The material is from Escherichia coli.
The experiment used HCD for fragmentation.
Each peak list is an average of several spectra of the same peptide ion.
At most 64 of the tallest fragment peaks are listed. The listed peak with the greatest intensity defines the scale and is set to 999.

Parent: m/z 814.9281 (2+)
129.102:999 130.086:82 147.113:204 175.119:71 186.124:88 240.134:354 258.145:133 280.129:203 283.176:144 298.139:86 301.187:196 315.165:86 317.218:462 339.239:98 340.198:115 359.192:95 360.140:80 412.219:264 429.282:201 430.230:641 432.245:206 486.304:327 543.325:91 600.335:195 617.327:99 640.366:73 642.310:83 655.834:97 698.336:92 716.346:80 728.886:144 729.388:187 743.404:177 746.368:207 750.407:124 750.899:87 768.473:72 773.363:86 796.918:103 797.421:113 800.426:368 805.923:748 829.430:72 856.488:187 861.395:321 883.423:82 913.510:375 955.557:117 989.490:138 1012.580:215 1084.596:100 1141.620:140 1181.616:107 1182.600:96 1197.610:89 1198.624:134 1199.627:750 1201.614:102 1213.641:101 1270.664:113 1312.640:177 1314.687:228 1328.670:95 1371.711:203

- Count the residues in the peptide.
  The peptide is 15 residues long.

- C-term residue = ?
  K, that is, lysine.

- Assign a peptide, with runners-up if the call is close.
    ATKEPIKN(+0.98)EANN(+0.98)GLK, probability 98%

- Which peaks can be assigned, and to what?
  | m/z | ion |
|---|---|
| 147.11 | y1+ |
| 317.22 | y3+ |
| 432.25 | y4+ |
| 617.33 | y6+ |
| 746.37 | y7+ |
| 861.40 | y8+ |
| 989.49 | y9+ |
| 1199.63 | y11+ |
| 1328.67 | y12+ |
| 728.89 | y13++ |
| 301.19 | b3+ |
| 430.23 | b4+ |
| 640.37 | b6+ |
| 1197.61 | b11+ |
| 1312.64 | b12+ |
| 129.10 | y1-H2O+ |
| 130.09 | y1-NH3+ |
| 1181.62 | y11-H2O+ |
| 1182.60 | y11-NH3+ |
| 655.83 | y12-H2O++ |
| 283.18 | b3-H2O+ |
| 412.22 | b4-H2O+ |
| 805.92 | precursor-H2O++ |
| 240.13 | internal KE-H2O |
| 258.15 | internal KE |
| 339.24 | internal PIK |
| 359.19 | internal TKE |
| 729.39 | y13++ iso1 |

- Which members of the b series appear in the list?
  b3, b4, b6, b11 and b12.

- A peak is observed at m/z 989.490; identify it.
  m/z 989.490 = y9+; the last 9 residues (KNEANNGLK), charge 1+.

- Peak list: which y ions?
  y1, y3, y4, y6, y7, y8, y9, y11, y12 and y13.

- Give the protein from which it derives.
  Peptidyl-prolyl cis-trans isomerase B (ppiB, P23869), residues 63 to 77.